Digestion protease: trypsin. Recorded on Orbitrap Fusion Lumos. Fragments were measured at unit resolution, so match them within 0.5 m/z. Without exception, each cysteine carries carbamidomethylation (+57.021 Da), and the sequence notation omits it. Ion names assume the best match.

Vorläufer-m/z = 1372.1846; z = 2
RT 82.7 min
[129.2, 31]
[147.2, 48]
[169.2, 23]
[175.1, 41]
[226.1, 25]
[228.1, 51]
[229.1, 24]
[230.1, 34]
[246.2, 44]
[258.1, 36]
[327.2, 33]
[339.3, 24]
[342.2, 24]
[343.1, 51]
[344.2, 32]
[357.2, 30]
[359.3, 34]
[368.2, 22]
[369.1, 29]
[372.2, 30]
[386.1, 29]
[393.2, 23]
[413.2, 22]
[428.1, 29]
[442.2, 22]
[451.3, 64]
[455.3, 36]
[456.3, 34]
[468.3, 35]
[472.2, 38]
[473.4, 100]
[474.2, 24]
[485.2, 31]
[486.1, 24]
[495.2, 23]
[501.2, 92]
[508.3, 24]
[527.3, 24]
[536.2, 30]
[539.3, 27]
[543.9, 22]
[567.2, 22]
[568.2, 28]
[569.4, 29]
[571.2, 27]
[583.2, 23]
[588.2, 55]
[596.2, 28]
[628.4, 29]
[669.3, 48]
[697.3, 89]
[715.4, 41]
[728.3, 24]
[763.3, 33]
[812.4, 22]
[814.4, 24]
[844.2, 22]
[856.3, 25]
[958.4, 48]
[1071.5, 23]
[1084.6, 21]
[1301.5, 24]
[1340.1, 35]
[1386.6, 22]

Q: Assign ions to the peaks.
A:
y1-H2O: 129.2
y1: 147.2
y2-H2O: 228.1
y2: 246.2
y3-NH3: 342.2
y3: 359.3
b3: 372.2
y4-H2O: 455.3
y4: 473.4
y4 isotope: 474.2
b4: 501.2
y5-NH3: 571.2
y5: 588.2
a6: 669.3
b6: 697.3
b12^2: 715.4
y7-NH3: 812.4
b7: 844.2
b8 or y8: 958.4
b9: 1071.5
b11: 1301.5

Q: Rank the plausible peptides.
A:
  TNREPVM(+15.99)NLTEQEVQEQLDNLVK - 99%

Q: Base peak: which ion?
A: m/z 473.4 represents y4, namely the last 4 residues (NLVK), charge 1+.

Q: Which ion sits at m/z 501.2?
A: m/z 501.2 = b4; the first 4 residues (TNRE), charge 1+.

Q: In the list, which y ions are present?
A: y1, y2, y3, y4 and y5.